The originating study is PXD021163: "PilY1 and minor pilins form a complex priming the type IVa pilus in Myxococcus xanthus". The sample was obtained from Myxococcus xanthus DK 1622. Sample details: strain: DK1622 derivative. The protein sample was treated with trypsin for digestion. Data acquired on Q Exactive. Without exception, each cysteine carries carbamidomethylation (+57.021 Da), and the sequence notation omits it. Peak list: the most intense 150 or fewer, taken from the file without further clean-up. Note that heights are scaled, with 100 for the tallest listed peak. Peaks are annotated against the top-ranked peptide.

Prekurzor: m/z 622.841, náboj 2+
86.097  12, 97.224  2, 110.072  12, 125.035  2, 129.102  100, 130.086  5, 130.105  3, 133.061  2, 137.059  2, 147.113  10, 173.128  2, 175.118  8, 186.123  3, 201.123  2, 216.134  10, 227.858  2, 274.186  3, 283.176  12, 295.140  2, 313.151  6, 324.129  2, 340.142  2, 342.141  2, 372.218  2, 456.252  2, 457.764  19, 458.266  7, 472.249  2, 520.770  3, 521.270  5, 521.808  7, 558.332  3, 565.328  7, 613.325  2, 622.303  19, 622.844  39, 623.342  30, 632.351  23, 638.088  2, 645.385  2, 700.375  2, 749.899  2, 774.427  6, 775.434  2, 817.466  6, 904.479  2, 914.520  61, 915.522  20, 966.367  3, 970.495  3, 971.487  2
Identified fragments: y1 +R (175.118); y5 (632.351); y7 +GK (817.466); y8 +P (914.520); y8^2 (457.764); y9^2 +K (521.808); y10^2 +S (565.328); b6 (613.325); y6-NH3^2 (372.218); b3-H2O (313.151); precursor^2 (622.844); KPG internal (283.176); y8^2 13C (458.266); precursor^2 13C (623.342); y8 13C (915.522)
Call: DSKPGKPVFNR
Match confidence: very high
Elemental formula: C55H89N17O16 | Bond coverage: 6 of 10 | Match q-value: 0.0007 | Organism: Myxococcus xanthus | Residues whose order the peaks leave open: G5-K6, P7-N10